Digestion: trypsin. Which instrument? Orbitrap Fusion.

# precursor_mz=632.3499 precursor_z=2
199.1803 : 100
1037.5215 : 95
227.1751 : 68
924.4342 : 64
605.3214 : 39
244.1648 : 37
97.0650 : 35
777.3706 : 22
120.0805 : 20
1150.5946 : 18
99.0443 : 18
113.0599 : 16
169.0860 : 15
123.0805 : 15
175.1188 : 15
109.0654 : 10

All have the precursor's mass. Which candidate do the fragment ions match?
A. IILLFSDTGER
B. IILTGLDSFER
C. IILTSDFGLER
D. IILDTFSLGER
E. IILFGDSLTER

Pick E, IILFGDSLTER. Counting the matched b and y ions gives 5 for A, 5 for B, 5 for C, 5 for D and 7 for E.

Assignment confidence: 0.99
What each peak is:
120.0805,imm F
175.1188,y1
199.1803,a2
227.1751,b2
605.3214,y5
777.3706,y7
924.4342,y8
1037.5215,y9
1150.5946,y10